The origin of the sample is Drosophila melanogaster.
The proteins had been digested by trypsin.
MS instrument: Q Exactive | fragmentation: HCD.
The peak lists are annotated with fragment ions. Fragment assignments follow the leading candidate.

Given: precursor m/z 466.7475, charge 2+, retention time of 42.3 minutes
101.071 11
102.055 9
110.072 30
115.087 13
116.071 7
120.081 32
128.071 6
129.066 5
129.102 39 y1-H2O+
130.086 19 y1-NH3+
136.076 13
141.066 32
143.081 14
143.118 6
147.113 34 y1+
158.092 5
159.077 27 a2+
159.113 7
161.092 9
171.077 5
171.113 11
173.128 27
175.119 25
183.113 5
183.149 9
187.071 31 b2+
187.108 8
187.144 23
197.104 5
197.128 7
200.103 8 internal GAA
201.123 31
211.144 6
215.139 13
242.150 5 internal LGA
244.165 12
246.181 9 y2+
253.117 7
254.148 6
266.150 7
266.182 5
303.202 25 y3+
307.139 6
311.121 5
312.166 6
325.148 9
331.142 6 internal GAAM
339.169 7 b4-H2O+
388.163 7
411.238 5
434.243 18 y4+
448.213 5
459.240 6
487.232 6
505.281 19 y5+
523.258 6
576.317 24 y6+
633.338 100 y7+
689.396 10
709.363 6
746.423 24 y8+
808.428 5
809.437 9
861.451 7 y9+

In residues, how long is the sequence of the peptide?
It contains 10 residues.

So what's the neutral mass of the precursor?
931.480 Da, where the mass equals 2 times (m/z − 1.00728).

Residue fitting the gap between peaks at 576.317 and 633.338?
The residue mass of glycine (G) is 57.021, which matches the gap of 57.021.

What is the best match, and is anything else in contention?
ADLGAAMGVK
Posterior probability: 99%

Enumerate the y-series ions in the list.
y1, y2, y3, y4, y5, y6, y7, y8 and y9.